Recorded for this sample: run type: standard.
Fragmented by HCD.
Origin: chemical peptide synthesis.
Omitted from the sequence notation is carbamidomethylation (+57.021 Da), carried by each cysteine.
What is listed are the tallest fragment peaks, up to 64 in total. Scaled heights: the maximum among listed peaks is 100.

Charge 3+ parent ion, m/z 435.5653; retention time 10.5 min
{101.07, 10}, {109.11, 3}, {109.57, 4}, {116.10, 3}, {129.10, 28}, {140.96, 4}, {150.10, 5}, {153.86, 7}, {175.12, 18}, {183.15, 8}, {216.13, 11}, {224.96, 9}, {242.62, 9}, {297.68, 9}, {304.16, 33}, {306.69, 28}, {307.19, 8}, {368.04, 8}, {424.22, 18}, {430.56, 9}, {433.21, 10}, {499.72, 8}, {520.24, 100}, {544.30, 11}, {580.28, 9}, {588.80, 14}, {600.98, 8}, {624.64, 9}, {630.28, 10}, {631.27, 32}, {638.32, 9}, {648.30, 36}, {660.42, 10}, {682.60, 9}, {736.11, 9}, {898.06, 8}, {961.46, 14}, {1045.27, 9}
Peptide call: KSKAELQSEER
Chance of being right: 99%
PTMs: none
Calculated monoisotopic mass: 1303.6732 Da
Cleavages seen: 9 of 10
Measured neutral mass: 1303.674 Da
Order taken from the database: A4-E5
Fragment ions:
y4	520.24
y5	648.30
y2	304.16
y5-NH3	631.27
y1	175.12
y8	961.46
y10²⁺	588.80
b5	544.30
b2	216.13
y3	433.21
y5-H2O	630.28
immonium Q	101.07
y10-NH3²⁺	580.28